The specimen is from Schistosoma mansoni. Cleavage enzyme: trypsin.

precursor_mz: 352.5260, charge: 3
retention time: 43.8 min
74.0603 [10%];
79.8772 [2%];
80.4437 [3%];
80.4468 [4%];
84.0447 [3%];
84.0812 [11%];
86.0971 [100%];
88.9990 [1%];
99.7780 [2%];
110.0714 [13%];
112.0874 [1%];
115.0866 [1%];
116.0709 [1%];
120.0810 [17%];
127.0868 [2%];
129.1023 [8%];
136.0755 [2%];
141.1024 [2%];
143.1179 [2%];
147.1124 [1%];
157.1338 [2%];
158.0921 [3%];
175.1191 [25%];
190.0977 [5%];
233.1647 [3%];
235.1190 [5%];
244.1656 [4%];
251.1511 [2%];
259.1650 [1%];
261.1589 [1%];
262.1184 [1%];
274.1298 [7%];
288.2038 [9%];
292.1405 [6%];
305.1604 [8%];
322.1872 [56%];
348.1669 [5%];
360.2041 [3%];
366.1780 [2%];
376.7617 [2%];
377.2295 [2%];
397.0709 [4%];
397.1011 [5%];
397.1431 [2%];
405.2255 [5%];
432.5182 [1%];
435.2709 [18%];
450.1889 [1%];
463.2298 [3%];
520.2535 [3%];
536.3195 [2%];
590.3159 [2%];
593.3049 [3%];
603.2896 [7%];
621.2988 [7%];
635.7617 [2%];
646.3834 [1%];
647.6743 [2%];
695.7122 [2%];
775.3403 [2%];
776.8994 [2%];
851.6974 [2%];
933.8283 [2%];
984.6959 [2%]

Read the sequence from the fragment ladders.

In neutral form, the 3+ precursor at m/z 352.5260 has a mass of 1054.556 Da.

y series, C-terminal end first, starting from the mass of water plus a proton (19.018):
y1 175.1191: +156.1013 = R
y2 322.1872: +147.0681 = F
y3 435.2709: +113.0837 = L/I
y4 536.3195: +101.0486 = T
Last y ion to MH+: 519.24 = a stretch of undetermined residues

b series | from N-terminus | start H+ (1.007):
b? 292.1405: +291.1332 = tentatively Q + Y, order unknown
b? 405.2255: +113.0850 = L/I
b? 520.2535: +115.0280 = D
b? 621.2988: +101.0453 = T
Subtract the last b ion from the whole peptide (MH+, less water): 416.25 = a stretch of undetermined residues

Result: {291.1332}LDTLFR, incomplete where a mass is shown. Any L could be I.

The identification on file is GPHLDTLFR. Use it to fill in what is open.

Gap 291.1332 -> GPH (291.133)
The peptide's calculated mass is 1054.556 Da.

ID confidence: 99%
Peak identities: 74.06 is immonium T; 86.10 is immonium L/I; 110.07 is immonium H; 112.09 is immonium R-NH3; 120.08 is immonium F; 127.09 is a2; 158.09 is y1-NH3; 175.12 is y1; 233.16 is internal LF-CO; 235.12 is internal PH; 251.15 is internal HL; 261.16 is internal LF; 274.13 is b3-H2O; 292.14 is b3; 305.16 is y2-NH3; 322.19 is y2; 366.18 is internal HLD; 377.23 is a4; 405.23 is b4; 435.27 is y3; 463.23 is internal PHLD; 520.25 is b5; 536.32 is y4; 593.30 is a6; 603.29 is b6-H2O; 621.30 is b6